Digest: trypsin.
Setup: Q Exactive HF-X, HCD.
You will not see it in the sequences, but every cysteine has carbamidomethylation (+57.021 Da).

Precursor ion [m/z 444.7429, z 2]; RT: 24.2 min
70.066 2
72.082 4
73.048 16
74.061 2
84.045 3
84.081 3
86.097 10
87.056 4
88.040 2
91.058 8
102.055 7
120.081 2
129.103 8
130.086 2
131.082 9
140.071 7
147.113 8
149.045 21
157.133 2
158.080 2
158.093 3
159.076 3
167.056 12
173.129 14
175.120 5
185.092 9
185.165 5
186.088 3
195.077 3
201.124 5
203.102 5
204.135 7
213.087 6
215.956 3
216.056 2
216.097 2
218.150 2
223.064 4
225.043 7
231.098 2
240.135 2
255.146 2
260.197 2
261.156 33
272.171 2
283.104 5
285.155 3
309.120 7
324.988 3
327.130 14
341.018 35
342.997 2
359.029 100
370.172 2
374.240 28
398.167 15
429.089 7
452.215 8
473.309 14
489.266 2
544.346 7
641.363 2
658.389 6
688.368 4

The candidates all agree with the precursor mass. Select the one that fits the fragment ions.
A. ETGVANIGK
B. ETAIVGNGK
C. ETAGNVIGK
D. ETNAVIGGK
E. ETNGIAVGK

Option D, ETNAVIGGK.

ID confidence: 99%
Fragment matches:
261.156 → y3
374.240 → y4
398.167 → b4-H2O
327.130 → b3-H2O
473.309 → y5
86.097 → imm. L/I
129.103 → y1-H2O
147.113 → y1
102.055 → a1
544.346 → y6
204.135 → y2
658.389 → y7
213.087 → b2-H2O
203.102 → a2
87.056 → imm. N
72.082 → imm. V
84.081 → imm. K-NH3
84.045 → imm. E-H2O
285.155 → internal NAV
74.061 → imm. T
130.086 → y1-NH3
231.098 → b2
641.363 → y7-NH3